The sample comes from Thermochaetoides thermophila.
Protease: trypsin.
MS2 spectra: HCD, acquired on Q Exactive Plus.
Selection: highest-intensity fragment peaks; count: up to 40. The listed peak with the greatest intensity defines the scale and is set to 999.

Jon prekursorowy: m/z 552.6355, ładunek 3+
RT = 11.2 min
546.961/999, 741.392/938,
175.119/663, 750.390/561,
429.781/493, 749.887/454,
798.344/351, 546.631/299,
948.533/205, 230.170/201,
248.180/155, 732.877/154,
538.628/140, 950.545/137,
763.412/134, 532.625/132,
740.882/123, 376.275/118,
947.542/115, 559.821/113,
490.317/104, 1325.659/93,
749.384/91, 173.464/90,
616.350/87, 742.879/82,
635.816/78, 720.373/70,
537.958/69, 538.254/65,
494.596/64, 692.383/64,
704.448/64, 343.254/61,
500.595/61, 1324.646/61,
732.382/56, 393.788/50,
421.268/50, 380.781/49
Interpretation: (+229.16)-RK(+229.16)DMEFTDR
Chance of being right: 98%
Backbone bonds with an ion: 4 of 8
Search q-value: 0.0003
Species: Chaetomium thermophilum
Precursor neutral mass: 1654.885 Da
Order not fixed by the main ion series: K2-D3, M4-E5, F6-D8
Annotation:
y1	175.119
y6	798.344
y8^2	635.816
b3^2	429.781
b5^2	559.821
b8^2	741.392
b3-NH3^2	421.268
b8-H2O^2	732.382
b8-NH3^2	732.877
parent-H2O^3	546.631
parent-NH3^3	546.961
whole tag	230.170